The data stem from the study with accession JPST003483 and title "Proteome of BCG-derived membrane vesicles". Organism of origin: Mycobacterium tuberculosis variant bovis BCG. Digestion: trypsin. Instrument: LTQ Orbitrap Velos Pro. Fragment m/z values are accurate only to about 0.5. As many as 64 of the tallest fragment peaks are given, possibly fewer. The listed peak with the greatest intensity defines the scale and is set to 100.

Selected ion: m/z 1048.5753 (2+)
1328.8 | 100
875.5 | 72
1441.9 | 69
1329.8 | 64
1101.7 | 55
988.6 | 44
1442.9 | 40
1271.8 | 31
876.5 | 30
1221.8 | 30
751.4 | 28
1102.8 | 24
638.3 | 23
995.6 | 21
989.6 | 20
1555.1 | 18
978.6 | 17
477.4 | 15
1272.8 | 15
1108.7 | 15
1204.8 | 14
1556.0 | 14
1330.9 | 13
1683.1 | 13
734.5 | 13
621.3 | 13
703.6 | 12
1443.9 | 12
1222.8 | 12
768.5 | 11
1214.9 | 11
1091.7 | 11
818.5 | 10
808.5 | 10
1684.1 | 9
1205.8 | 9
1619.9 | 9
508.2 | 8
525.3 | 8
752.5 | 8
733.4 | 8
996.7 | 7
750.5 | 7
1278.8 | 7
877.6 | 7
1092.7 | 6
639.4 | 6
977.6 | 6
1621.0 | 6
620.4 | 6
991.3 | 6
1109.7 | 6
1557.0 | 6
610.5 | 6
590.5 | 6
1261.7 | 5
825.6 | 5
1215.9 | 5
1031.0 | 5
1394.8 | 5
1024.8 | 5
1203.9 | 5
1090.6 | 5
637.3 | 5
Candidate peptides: {"GGNNAGAILGGIIIGDLLSGGTR": 0.99}
Modified residues: none; Formula: C89H154N28O30; Monoisotopic mass: 2095.1386 Da; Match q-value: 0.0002; Species: Mycobacterium tuberculosis
Peak assignments:
477.4 y5
525.3 b7-NH3
590.5 y6
637.3 b8-H2O
638.3 b8-NH3
639.4 b8-NH3 M+1
703.6 y7
750.5 b9-H2O
751.4 b9-NH3
752.5 b9-NH3 M+1
768.5 b9
808.5 b10-NH3
818.5 y8
825.6 b10
875.5 y9
876.5 y9 M+1
977.6 b12-H2O
978.6 b12-NH3
988.6 y10
989.6 y10 M+1
995.6 b12
996.7 b12 M+1
1090.6 b13-H2O
1091.7 b13-NH3
1092.7 b13-NH3 M+1
1101.7 y11
1102.8 y11 M+1
1108.7 b13
1109.7 b13 M+1
1203.9 b14-H2O
1204.8 b14-NH3
1205.8 b14-NH3 M+1
1214.9 y12
1215.9 y12 M+1
1221.8 b14
1222.8 b14 M+1
1261.7 b15-NH3
1271.8 y13
1272.8 y13 M+1
1278.8 b15
1328.8 y14
1329.8 y14 M+1
1441.9 y15
1442.9 y15 M+1
1555.1 y16
1556.0 y16 M+1
1619.9 b18
1621.0 b18 M+1
1683.1 y18
1684.1 y18 M+1